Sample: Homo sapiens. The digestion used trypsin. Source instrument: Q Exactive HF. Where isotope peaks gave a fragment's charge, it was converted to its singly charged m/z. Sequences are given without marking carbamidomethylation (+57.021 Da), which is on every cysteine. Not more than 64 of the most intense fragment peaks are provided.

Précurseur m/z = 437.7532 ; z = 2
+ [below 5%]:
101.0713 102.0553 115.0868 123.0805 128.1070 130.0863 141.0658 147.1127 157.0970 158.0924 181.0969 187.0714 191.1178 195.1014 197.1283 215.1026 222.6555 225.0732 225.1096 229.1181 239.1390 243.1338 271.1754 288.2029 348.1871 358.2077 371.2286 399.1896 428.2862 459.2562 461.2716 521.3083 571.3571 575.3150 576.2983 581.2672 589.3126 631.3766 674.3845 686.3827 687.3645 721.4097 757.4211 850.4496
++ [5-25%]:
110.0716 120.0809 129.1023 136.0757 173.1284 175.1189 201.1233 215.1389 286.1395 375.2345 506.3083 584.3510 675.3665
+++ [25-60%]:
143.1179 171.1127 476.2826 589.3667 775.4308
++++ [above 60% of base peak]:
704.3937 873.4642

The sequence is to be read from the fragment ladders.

Precursor m/z = 437.7532, charge = 2+, neutral mass = 873.492 Da.

y series, C-terminal residue first, counted from water plus a proton (19.018):
y1 175.1189: +156.1011 = R
y2 288.2029: +113.0840 = L/I
y3 375.2345: +87.0316 = S
y4 476.2826: +101.0481 = T
y5 589.3667: +113.0841 = L/I
y6 704.3937: +115.0270 = D
y7 775.4308: +71.0371 = A
Going from the last y ion to the whole peptide (MH+): 99.07 = V

We read the b series from the N-terminus, starting from a proton (1.007):
b2 171.1127: +170.1054 = a gap, perhaps A + V, or G + L/I
b3 286.1395: +115.0268 = D

Calculated mass 873.492 Da; matched peptide VADLTSLR. Caveat: nothing in these steps tells L from I.

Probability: 99%
Assigned peaks: 175.1189 y1, 288.2029 y2, 375.2345 y3, 476.2826 y4, 589.3667 y5, 704.3937 y6, 775.4308 y7, 171.1127 b2, 286.1395 b3, 158.0924 y1-NH3, 271.1754 y2-NH3, 358.2077 y3-NH3, 459.2562 y4-NH3, 571.3571 y5-H2O, 686.3827 y6-H2O, 687.3645 y6-NH3, 757.4211 y7-H2O, 143.1179 a2, 173.1284 int. SL-CO, 187.0714 int. AD, 197.1283 int. LT-H2O, 201.1233 int. SL, 215.1389 int. LT, 229.1181 int. DL